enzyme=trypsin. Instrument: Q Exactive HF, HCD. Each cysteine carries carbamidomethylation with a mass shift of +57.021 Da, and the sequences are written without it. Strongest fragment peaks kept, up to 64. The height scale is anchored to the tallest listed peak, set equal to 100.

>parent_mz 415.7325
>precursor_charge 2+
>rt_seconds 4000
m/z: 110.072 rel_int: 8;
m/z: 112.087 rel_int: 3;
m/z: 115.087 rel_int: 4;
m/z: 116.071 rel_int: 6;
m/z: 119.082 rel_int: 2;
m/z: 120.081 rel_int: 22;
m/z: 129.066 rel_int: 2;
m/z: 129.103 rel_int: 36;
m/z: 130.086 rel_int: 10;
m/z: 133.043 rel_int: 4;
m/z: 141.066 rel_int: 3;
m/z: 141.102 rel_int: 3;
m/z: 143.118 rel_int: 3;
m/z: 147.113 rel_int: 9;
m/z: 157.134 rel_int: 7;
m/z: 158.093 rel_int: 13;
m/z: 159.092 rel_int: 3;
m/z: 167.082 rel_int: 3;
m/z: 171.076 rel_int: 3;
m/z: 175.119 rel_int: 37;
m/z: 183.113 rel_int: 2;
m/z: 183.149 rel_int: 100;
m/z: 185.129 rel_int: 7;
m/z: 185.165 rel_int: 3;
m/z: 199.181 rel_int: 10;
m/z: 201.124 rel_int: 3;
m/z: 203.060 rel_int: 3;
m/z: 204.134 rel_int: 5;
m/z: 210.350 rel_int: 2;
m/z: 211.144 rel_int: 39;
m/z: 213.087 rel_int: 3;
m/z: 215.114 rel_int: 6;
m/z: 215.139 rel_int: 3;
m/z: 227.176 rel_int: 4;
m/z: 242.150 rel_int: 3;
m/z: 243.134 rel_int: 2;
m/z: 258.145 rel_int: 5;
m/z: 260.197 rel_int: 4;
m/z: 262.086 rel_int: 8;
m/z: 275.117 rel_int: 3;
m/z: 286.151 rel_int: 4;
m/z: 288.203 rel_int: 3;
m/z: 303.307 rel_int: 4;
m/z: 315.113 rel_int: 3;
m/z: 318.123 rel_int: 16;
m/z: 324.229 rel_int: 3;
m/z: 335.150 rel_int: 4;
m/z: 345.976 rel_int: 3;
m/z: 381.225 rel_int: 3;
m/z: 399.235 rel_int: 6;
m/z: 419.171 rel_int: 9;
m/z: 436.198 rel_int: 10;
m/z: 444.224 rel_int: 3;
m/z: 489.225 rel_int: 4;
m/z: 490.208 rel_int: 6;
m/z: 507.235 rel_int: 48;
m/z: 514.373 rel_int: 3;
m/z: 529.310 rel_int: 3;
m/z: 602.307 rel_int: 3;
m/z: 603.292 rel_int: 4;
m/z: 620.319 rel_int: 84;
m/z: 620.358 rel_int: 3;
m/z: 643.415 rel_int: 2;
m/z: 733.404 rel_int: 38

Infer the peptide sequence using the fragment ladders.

For the precursor at m/z 415.7325 in charge state 2+, the neutral mass is 829.450 Da.

y ions read from the C-terminal end; the starting point is water plus a proton (19.018):
y1 175.119: +156.101 = R
y2 335.150: +160.031 = C(+57.02)
y3 436.198: +101.048 = T
y4 507.235: +71.037 = A
y5 620.319: +113.084 = L/I
y6 733.404: +113.085 = L/I
Step from the final y ion to the whole peptide (MH+): 97.05 = P

The b series is read from the N-terminus and starts from a proton (1.007):
b2 211.144: +210.137 = a mass that would fit L/I + P
b3 324.229: +113.085 = L/I

Spectrum assigned to PLIATCR (calc. 829.448 Da). Note that the steps do not separate L from I.

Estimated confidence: high
Ion assignments:
112.087,Imm-R-NH3
133.043,Imm-C(cam)
157.134,internal IA-CO
158.093,y_1-NH3
175.119,y_1
183.149,a_2
185.129,internal IA
199.181,internal LI-CO
211.144,b_2
227.176,internal LI
262.086,internal TC
318.123,y_2-NH3
324.229,b_3
335.150,y_2
419.171,y_3-NH3
436.198,y_3
489.225,y_4-H2O
490.208,y_4-NH3
507.235,y_4
602.307,y_5-H2O
603.292,y_5-NH3
620.319,y_5
733.404,y_6